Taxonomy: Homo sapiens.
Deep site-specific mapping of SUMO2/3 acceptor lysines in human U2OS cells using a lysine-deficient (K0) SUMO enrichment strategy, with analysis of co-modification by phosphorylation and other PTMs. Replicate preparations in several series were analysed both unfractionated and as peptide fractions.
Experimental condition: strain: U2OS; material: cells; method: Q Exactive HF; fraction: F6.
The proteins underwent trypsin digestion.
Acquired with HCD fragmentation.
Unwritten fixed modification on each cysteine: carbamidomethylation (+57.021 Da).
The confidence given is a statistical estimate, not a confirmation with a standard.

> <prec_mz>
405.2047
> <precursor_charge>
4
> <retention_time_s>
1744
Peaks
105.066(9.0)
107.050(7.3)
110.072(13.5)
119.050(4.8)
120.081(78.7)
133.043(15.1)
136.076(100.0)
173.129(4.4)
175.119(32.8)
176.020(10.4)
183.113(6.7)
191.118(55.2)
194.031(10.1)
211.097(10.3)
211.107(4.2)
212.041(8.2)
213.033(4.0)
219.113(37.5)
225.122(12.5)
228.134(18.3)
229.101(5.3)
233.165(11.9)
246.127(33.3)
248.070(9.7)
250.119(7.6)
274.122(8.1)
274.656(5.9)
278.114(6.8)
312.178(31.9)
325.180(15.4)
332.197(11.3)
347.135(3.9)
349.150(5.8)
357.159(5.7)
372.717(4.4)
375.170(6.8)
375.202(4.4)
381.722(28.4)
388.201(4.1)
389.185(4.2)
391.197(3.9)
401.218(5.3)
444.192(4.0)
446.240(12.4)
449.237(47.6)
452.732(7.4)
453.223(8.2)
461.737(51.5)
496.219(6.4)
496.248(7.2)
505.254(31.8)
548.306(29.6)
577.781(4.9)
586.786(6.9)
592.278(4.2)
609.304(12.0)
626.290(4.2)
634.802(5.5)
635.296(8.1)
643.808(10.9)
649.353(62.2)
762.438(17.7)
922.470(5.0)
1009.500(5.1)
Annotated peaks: 110.07 (immonium H), 120.08 (immonium F), 133.04 (immonium C(cam)), 136.08 (immonium Y), 175.12 (y1), 191.12 (a2), 219.11 (b2), 225.12 (y3(2+)), 228.13 (int IN), 246.13 (int CL-CO), 248.07 (int SC), 250.12 (int NY-CO), 274.12 (int CL), 274.66 (y4(2+)), 278.11 (int NY), 312.18 (y2), 325.18 (y5(2+)), 332.20 (b3), 357.16 (int CLT-H2O), 372.72 (y6-H2O(2+)), 375.17 (int CLT), 375.20 (int FIN), 381.72 (y6(2+)), 391.20 (int INY), 446.24 (b4), 449.24 (y3), 452.73 (y7-H2O(2+)), 453.22 (y7-NH3(2+)), 461.74 (y7(2+)), 496.25 (y8-H2O(2+)), 505.25 (y8(2+)), 548.31 (y4), 577.78 (y9-H2O(2+)), 586.79 (y9(2+)), 592.28 (b5-NH3), 609.30 (b5), 634.80 (y10-H2O(2+)), 635.30 (y10-NH3(2+)), 643.81 (y10(2+)), 649.35 (y5), 762.44 (y6), 922.47 (y7), 1009.50 (y8)
ID: AFINYSCLTVHHR
Posterior probability: 0.99
PTMs: only the fixed ones; Formula: C72H108N22O19S; Calculated mass: 1616.7882 Da; Precursor error: +0.9 ppm; Protein's organism: Homo sapiens; Residues whose order the peaks leave open: A1-F2